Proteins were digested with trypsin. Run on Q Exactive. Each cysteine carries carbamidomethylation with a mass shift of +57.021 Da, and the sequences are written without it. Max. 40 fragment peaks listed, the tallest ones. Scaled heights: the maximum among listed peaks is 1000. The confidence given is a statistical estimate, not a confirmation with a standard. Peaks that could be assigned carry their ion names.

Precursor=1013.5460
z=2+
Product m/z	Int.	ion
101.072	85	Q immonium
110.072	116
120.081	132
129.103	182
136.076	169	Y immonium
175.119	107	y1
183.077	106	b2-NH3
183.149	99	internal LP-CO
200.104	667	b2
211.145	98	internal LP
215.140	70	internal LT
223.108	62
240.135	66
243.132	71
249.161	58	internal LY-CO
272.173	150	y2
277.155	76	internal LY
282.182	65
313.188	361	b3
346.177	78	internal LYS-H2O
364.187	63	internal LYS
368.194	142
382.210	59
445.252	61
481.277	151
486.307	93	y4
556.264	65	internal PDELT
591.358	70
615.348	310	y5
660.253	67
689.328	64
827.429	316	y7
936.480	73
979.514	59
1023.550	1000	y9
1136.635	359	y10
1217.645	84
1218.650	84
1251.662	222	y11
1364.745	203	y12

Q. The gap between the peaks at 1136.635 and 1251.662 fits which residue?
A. The observed gap, 115.027, agrees with the residue mass of aspartate (D), 115.027.

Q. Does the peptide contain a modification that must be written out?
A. No modification to report.

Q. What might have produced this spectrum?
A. AQLYSVLDLPVPDELTPR - 99%